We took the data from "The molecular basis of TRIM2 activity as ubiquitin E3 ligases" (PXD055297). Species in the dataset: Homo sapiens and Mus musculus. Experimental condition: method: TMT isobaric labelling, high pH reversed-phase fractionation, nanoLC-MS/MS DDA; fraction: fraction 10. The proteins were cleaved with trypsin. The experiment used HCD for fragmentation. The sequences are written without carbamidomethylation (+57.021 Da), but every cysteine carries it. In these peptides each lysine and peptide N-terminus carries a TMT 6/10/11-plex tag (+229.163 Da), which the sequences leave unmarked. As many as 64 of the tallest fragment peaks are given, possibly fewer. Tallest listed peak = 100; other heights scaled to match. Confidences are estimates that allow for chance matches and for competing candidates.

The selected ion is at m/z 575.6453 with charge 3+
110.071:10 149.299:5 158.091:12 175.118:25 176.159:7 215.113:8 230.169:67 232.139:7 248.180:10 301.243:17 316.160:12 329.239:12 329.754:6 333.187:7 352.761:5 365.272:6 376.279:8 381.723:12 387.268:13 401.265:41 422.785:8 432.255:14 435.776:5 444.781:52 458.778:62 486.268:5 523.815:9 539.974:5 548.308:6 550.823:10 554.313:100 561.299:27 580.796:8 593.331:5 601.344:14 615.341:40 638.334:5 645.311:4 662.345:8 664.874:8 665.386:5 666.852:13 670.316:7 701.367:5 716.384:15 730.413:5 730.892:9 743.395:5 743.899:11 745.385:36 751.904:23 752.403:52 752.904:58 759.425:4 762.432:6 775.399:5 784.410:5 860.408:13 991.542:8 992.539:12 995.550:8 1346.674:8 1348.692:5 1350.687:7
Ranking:
1. VKDDM[+15.9949]TEVTGR, 99%
Elemental formula: C66[13C]8H127N17[15N]2O25S
Bonds covered: 9 of 10
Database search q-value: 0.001
Peaks accounted for:
110.071 10 ?
149.299 5 ?
158.091 12 y1-NH3+
175.118 25 y1+
176.159 7 ?
215.113 8 y2-NH3+
230.169 67 cleaved tag
232.139 7 y2+
248.180 10 ?
301.243 17 a1+
316.160 12 y3-NH3+
329.239 12 b1+
329.754 6 ?
333.187 7 y3+
352.761 5 ?
365.272 6 ?
376.279 8 ?
381.723 12 ?
387.268 13 ?
401.265 41 b3++
422.785 8 ?
432.255 14 y4+
435.776 5 ?
444.781 52 ?
458.778 62 b4++
486.268 5 ?
523.815 9 ?
539.974 5 ?
548.308 6 ?
550.823 10 ?
554.313 100 precursor-CH4SO+++
561.299 27 y5+
580.796 8 ?
593.331 5 ?
601.344 14 ?
615.341 40 ?
638.334 5 b7-H2O++
645.311 4 y6-NH3+
662.345 8 y6+
664.874 8 ?
665.386 5 ?
666.852 13 ?
670.316 7 ?
701.367 5 ?
716.384 15 ?
730.413 5 ?
730.892 9 ?
743.395 5 ?
743.899 11 ?
745.385 36 y7-CH4SO+
751.904 23 ?
752.403 52 ?
752.904 58 ?
759.425 4 ?
762.432 6 ?
775.399 5 ?
784.410 5 ?
860.408 13 y8-CH4SO+
991.542 8 ?
992.539 12 ?
995.550 8 ?
1346.674 8 ?
1348.692 5 ?
1350.687 7 ?